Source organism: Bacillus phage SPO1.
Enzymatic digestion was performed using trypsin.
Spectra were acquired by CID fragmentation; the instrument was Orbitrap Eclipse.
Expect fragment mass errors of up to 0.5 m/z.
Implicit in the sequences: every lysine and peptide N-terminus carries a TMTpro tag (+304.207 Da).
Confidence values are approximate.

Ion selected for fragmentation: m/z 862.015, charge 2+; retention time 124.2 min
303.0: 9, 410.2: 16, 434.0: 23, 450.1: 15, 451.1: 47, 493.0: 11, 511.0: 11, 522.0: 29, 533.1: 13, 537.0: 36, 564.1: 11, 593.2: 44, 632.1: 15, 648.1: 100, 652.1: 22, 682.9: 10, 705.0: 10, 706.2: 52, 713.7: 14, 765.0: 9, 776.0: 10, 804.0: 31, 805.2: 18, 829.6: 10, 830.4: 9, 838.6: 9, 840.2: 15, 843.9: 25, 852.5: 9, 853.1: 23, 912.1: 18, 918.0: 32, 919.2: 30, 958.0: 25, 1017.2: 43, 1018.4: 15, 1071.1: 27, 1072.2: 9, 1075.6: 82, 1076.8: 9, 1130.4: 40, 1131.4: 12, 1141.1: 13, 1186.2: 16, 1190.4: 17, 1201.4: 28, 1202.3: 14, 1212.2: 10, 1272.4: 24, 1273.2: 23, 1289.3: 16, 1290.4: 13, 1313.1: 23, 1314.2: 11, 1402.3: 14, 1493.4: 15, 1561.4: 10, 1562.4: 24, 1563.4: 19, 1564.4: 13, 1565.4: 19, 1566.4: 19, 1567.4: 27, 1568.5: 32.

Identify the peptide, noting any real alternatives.
  EVDGVNVLAAK [confident]

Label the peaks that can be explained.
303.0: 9 ?, 410.2: 16 ?, 434.0: 23 b1, 450.1: 15 ?, 451.1: 47 y1, 493.0: 11 ?, 511.0: 11 ?, 522.0: 29 y2, 533.1: 13 b2, 537.0: 36 ?, 564.1: 11 ?, 593.2: 44 y3, 632.1: 15 ?, 648.1: 100 b3, 652.1: 22 ?, 682.9: 10 ?, 705.0: 10 b4, 706.2: 52 y4, 713.7: 14 ?, 765.0: 9 ?, 776.0: 10 ?, 804.0: 31 b5, 805.2: 18 ?, 829.6: 10 ?, 830.4: 9 ?, 838.6: 9 ?, 840.2: 15 ?, 843.9: 25 ?, 852.5: 9 ?, 853.1: 23 precursor-18(2+), 912.1: 18 ?, 918.0: 32 b6, 919.2: 30 ?, 958.0: 25 ?, 1017.2: 43 b7, 1018.4: 15 ?, 1071.1: 27 ?, 1072.2: 9 ?, 1075.6: 82 y8, 1076.8: 9 ?, 1130.4: 40 b8, 1131.4: 12 b8 isotope, 1141.1: 13 ?, 1186.2: 16 ?, 1190.4: 17 y9, 1201.4: 28 b9, 1202.3: 14 b9 isotope, 1212.2: 10 ?, 1272.4: 24 b10, 1273.2: 23 ?, 1289.3: 16 y10, 1290.4: 13 y10 isotope, 1313.1: 23 ?, 1314.2: 11 ?, 1402.3: 14 ?, 1493.4: 15 ?, 1561.4: 10 ?, 1562.4: 24 ?, 1563.4: 19 ?, 1564.4: 13 ?, 1565.4: 19 ?, 1566.4: 19 ?, 1567.4: 27 ?, 1568.5: 32 ?.

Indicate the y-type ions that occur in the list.
y1, y2, y3, y4, y8, y9 and y10.